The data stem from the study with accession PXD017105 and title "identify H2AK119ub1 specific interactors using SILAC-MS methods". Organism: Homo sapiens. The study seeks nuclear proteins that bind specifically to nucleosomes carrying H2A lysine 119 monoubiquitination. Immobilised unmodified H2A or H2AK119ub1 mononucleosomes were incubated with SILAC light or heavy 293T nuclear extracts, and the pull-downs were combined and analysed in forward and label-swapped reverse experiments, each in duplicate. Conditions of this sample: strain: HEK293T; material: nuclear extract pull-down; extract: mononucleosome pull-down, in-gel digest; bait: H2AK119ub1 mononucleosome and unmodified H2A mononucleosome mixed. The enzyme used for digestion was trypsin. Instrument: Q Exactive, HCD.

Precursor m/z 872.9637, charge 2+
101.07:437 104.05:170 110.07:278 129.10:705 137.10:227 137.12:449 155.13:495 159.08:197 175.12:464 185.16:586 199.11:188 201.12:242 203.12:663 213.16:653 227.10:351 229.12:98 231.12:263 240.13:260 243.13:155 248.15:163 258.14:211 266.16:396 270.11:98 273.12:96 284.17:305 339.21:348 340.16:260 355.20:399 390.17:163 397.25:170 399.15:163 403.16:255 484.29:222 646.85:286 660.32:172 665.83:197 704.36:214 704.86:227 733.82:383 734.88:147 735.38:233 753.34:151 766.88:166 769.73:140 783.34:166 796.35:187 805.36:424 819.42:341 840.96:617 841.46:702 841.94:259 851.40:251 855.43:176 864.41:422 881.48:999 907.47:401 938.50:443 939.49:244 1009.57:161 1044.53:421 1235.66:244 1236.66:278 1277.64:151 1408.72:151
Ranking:
1) LVLEM[Oxidation]VHHNTASLEK[Label:13C(6)15N(2)] (confidence 0.99)
Modified residues: oxidation on M5 and a heavy SILAC label on K15
Precursor error: +3.4 ppm
Matched intensity: 31%
Bond coverage: 7 of 14
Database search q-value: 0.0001
From protein: Tyrosine-protein kinase BAZ1B (BAZ1B, Q9UIG0)
Location: 87-101
Organism: Homo sapiens
Matched peaks: 213.16 b2, 840.96 prec-CH4SO++, 185.16 a2, 155.13 y1, 137.12 y1-H2O, 1044.53 y9, 907.47 y8, 266.16 y2-H2O, 284.17 y2, 110.07 imm. H, 735.38 y13-CH4SO++ iso1, 484.29 y4, 665.83 b12-H2O++, 397.25 y3, 104.05 imm. M, 766.88 y13++, 390.17 int. LEM[Oxidation], 734.88 y13-CH4SO++